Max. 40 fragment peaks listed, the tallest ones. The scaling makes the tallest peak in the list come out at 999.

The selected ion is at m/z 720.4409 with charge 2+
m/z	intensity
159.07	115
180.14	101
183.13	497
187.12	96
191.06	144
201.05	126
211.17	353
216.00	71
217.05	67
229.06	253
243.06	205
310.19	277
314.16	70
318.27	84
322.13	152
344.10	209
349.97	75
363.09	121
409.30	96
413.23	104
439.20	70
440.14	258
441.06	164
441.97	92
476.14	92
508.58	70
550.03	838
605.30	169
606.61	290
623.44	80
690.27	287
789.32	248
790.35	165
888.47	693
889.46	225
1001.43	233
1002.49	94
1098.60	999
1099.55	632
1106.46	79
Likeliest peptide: LDIPIVVTIISEK [confident]
PTMs: none
Formula: C67H118N14O20
Error: +1.8 ppm
Explained intensity: 60%
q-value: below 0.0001
Taxon: Filifactor alocis
Peak labels:
159.07	115	?
180.14	101	?
183.13	497	?
187.12	96	?
191.06	144	?
201.05	126	a2
211.17	353	?
216.00	71	?
217.05	67	?
229.06	253	b2
243.06	205	?
310.19	277	?
314.16	70	a3
318.27	84	?
322.13	152	?
344.10	209	?
349.97	75	?
363.09	121	y3
409.30	96	?
413.23	104	?
439.20	70	b4
440.14	258	?
441.06	164	?
441.97	92	?
476.14	92	y4
508.58	70	?
550.03	838	y10(2+)
605.30	169	?
606.61	290	y11(2+)
623.44	80	a6
690.27	287	y6
789.32	248	y7
790.35	165	?
888.47	693	y8
889.46	225	y8 iso1
1001.43	233	y9
1002.49	94	y9 iso1
1098.60	999	y10
1099.55	632	y10 iso1
1106.46	79	?

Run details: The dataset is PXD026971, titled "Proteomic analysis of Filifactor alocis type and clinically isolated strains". The sample analysed here came from Filifactor alocis. Sample conditions: material: cells; medium: fastidious anaerobe agar; time: 3 days; extract: tryptic digest (PreOmics iST). Digestion: trypsin. Spectra were recorded on Orbitrap Fusion using HCD fragmentation. The fragment scans are low resolution (about ±0.5 m/z).